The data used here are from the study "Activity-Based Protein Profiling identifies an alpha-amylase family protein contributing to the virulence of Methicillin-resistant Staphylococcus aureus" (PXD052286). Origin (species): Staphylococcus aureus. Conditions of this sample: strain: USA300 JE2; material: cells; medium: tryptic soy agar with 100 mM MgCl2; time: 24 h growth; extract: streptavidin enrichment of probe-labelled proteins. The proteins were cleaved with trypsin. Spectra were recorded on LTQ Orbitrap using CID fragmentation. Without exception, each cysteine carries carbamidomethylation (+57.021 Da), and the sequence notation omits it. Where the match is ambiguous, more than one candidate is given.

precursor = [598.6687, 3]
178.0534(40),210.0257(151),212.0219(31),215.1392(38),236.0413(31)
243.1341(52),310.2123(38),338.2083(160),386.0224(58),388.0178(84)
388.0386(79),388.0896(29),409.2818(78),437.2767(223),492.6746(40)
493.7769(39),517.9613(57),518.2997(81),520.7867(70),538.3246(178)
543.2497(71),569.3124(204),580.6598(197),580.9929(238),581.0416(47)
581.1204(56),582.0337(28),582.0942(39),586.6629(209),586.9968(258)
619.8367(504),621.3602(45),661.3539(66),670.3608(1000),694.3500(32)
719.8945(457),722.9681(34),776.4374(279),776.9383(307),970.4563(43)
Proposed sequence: EIIVTTPHPTAAFVAAR
Conf.: very likely, 90%
Other candidates: none close
Mods: none
Elemental formula: C82H132N22O23
Matched intensity: 65%
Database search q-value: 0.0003
Precursor neutral mass: 1792.984 Da
Residues whose order the peaks leave open: E1-I2, H8-R17
Peak labels:
mz,ion
215.1392,a2
243.1341,b2
338.2083,b3-H2O
437.2767,b4-H2O
517.9613,y15^3
518.2997,y15^3 13C
520.7867,y10^2
538.3246,b5-H2O
569.3124,y11^2
619.8367,y12^2
661.3539,y13-H2O^2
670.3608,y13^2
719.8945,y14^2
776.4374,y15^2
776.9383,y15^2 13C